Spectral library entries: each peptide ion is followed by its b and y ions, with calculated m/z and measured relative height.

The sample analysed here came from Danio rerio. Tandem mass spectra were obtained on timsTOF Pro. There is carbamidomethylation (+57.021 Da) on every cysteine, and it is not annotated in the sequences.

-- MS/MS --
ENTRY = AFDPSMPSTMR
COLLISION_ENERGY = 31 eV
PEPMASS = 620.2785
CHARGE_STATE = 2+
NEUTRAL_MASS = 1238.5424
Mass         Rel. Int.    Annotation
--------------------------------------
334.140      143          b3
494.239      761          y4
591.292      999          y5
649.265      412          b6
722.332      159          y6
746.318      396          b7
809.364      761          y7
906.417      650          y8
1021.444     365          y9

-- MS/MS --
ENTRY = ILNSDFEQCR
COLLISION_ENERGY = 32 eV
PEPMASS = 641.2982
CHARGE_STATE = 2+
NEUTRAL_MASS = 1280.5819
Mass         Rel. Int.    Annotation
--------------------------------------
227.175      493          b2
335.150      324          y2
341.218      506          b3
428.250      350          b4
463.208      700          y3
543.277      558          b5
592.251      493          y4
690.346      246          b6
739.319      999          y5
854.346      454          y6
941.378      519          y7
1055.421     804          y8
1168.505     285          y9

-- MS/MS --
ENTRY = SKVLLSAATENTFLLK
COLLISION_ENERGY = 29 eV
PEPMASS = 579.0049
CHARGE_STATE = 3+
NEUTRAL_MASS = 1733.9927
Mass         Rel. Int.    Annotation
--------------------------------------
315.203      749          b3
350.224      999          b7(2+)
373.281      608          y3
385.742      554          b8(2+)
428.287      326          b4
520.349      369          y4
541.371      250          b5
621.397      239          y5
628.403      326          b6
699.440      434          b7
735.440      293          y6
770.477      467          b8
864.483      304          y7
965.530      261          y8
1107.604     304          y10

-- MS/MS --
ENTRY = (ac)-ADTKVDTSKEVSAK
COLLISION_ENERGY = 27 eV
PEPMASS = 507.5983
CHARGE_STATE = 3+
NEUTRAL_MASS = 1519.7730
Mass         Rel. Int.    Annotation
--------------------------------------
218.150      24           y2
229.082      149          b2
267.150      144          y5(2+)
305.182      404          y3
330.130      61           b3
331.198      149          y6(2+)
374.714      186          y7(2+)
404.250      683          y4
425.237      999          y8(2+)
458.225      50           b4
482.751      244          y9(2+)
532.285      539          y10(2+)
533.293      343          y5
557.293      268          b5
559.272      287          b10(2+)
596.333      874          y11(2+)
608.806      191          b11(2+)
646.856      138          y12(2+)
652.322      82           b12(2+)
661.388      295          y6
672.320      295          b6
687.841      151          b13(2+)
704.370      425          y13(2+)
748.420      178          y7
773.368      120          b7
849.468      112          y8
860.400      109          b8
964.495      210          y9
988.495      154          b9
1063.563     130          y10

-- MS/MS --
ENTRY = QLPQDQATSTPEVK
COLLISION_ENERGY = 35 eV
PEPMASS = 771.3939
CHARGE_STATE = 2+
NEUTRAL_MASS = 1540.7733
Mass         Rel. Int.    Annotation
--------------------------------------
242.150      371          b2
246.181      538          y2
339.203      410          b3
467.261      512          b4
472.277      999          y4
573.324      320          y5
582.288      230          b5
660.356      577          y6
710.347      359          b6
761.404      551          y7
781.384      397          b7
832.441      640          y8
960.500      551          y9
1070.511     128          b10
1075.527     500          y10
1203.585     256          y11
1300.638     307          y12

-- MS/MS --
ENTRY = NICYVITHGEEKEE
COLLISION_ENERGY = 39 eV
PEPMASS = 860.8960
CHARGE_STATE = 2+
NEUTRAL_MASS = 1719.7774
Mass         Rel. Int.    Annotation
--------------------------------------
228.134      160          b2
277.103      107          y2
388.165      999          b3
405.198      457          y3
534.241      114          y4
551.228      496          b4
650.297      264          b5
663.283      248          y5
720.305      413          y6
763.381      97           b6
857.364      390          y7
864.428      146          b7
958.411      102          y8
1001.487     107          b8
1058.509     95           b9
1071.495     46           y9
1170.564     53           y10
1187.551     21           b10
1316.594     102          b11
1333.627     146          y11
1444.689     21           b12
1493.658     51           y12

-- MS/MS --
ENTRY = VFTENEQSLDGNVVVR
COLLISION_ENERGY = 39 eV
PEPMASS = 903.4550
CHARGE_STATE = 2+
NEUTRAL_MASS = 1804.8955
Mass         Rel. Int.    Annotation
--------------------------------------
247.144      568          b2
274.187      397          y2
348.192      534          b3
373.256      624          y3
472.324      284          y4
477.234      579          b4
586.367      125          y5
591.277      545          b5
643.389      238          y6
720.320      545          b6
758.416      670          y7
848.378      295          b7
871.500      443          y8
935.411      102          b8
958.532      999          y9
1048.495     340          b9
1086.590     965          y10
1163.521     238          b10
1215.633     352          y11
1220.543     488          b11
1334.586     125          b12
1433.654     114          b13

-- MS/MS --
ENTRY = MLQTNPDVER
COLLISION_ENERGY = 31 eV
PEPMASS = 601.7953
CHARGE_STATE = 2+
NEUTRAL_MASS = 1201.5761
Mass         Rel. Int.    Annotation
--------------------------------------
245.132      88           b2
304.162      94           y2
373.190      139          b3
403.230      151          y3
474.238      73           b4
518.257      73           y4
588.281      36           b5
615.310      999          y5
685.334      25           b6
729.353      235          y6
800.361      17           b7
830.400      401          y7
958.459      353          y8
1028.472     17           b9
1071.543     48           y9

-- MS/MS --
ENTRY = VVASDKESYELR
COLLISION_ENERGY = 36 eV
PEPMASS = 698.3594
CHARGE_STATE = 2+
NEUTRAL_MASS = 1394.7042
Mass         Rel. Int.    Annotation
--------------------------------------
270.181      540          b3
288.203      525          y2
357.213      200          b4
417.246      422          y3
472.240      207          b5
580.309      222          y4
600.335      274          b6
667.341      755          y5
729.378      407          b7
796.384      999          y6
924.479      429          y7
979.473      178          b9
1039.505     274          y8
1108.516     363          b10
1126.537     237          y9
1197.575     466          y10
1221.600     89           b11

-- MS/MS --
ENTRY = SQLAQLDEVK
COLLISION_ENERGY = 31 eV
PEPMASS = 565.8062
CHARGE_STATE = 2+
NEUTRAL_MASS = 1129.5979
Mass         Rel. Int.    Annotation
--------------------------------------
216.098      214          b2
246.181      380          y2
329.182      571          b3
375.224      214          y3
400.219      309          b4
490.251      999          y4
528.278      404          b5
603.335      357          y5
641.362      325          b6
731.393      396          y6
802.430      943          y7
915.515      325          y8

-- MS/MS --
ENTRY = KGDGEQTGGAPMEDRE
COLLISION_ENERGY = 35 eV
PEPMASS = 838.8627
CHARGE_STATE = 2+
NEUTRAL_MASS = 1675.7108
Mass         Rel. Int.    Annotation
--------------------------------------
301.151      537          b3
304.162      432          y2
487.215      328          b5
615.273      283          b6
716.321      537          b7
773.342      403          b8
776.324      999          y6
830.364      731          b9
901.401      358          b10
961.404      298          y9
1062.452     403          y10
1190.511     522          y11
1258.537     149          b13

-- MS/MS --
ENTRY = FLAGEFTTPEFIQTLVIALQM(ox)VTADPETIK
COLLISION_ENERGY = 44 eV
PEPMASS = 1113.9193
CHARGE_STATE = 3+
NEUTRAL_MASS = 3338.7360
Mass         Rel. Int.    Annotation
--------------------------------------
260.197      430          y2
361.245      430          y3
389.218      522          b4
518.261      261          b5
587.340      999          y5
624.811      507          y11(2+)
665.329      207          b6
681.353      361          y12(2+)
702.367      722          y6
716.871      407          y13(2+)
766.377      353          b7
773.404      323          y7
773.413      492          y14(2+)
822.948      361          y15(2+)
867.425      184          b8
874.452      223          y8
973.520      154          y9
994.043      307          y18(2+)
1120.555     261          y10
1237.167     807          y22(2+)
1240.589     85           b11
1248.614     200          y11
1353.672     69           b12
1361.698     184          y12
1545.819     146          y14
1582.779     146          b14